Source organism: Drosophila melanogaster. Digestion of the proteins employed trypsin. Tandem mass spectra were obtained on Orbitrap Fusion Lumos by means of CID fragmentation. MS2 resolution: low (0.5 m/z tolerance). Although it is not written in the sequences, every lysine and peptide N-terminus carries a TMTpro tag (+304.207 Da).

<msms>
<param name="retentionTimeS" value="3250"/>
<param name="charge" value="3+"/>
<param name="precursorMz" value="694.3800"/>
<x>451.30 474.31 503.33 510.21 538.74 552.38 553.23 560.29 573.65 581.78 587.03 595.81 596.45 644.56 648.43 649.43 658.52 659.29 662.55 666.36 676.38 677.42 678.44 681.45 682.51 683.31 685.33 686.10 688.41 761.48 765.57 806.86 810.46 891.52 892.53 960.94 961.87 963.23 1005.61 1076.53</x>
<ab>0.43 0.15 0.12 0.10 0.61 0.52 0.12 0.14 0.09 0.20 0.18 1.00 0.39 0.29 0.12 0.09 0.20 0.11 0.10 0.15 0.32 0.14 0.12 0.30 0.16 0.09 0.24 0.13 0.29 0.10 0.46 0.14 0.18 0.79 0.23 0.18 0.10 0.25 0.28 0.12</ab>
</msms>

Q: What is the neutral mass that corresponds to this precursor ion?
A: The expression (m/z − 1.00728) × 3 evaluates to 2080.118 Da.

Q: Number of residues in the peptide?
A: Length: 13 residues.

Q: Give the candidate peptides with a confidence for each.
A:
1. GAEFTHENPLETK (0.99)

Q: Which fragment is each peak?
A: 451.30 y1; 552.38 y2; 681.45 y3; 891.52 y5; 1005.61 y6; 503.33 y6++; 810.46 b5; 474.31 b6++; 1076.53 b7; 538.74 b7++; 595.81 b8++; 644.56 b9++; 765.57 b11++; 587.03 b8-H2O++; 688.41 precursor-H2O+++; 553.23 y2 iso1; 682.51 y3 iso1; 892.53 y5 iso1

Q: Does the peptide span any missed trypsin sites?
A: The peptide contains none.